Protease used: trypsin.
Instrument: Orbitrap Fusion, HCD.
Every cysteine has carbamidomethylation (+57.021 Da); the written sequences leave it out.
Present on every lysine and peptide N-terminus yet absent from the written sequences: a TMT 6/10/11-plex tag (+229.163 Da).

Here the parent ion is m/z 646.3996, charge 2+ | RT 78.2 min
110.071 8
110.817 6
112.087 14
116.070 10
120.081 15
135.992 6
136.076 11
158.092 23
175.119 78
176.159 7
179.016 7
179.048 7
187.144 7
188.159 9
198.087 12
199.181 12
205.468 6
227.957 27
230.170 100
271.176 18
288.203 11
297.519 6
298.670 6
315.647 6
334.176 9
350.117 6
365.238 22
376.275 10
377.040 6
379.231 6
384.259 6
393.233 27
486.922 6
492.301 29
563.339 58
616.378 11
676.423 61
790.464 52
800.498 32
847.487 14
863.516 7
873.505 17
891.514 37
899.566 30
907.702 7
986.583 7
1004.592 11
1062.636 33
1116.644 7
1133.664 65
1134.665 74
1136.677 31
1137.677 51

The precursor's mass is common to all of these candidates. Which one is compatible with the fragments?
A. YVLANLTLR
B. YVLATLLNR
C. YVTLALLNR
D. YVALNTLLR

Answer D: YVALNTLLR. b and y ions matched to peaks: 10 for A, 7 for B, 5 for C and 13 for D.

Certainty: 0.99
Fragment assignments: cleaved tag (230.170); y1 (175.119); b4 (676.423); b3 (563.339); b5 (790.464); b6 (891.514); y7 (800.498); y8 (899.566); b2 (492.301); b1 (393.233); y1-17 (158.092); y6^2 (365.238); y2-17 (271.176); b6-18 (873.505); imm(R-17) (112.087); imm(Y) (136.076); b7 (1004.592); y5 (616.378); y2 (288.203); a6 (863.516); b7-18 (986.583); y3-17 (384.259)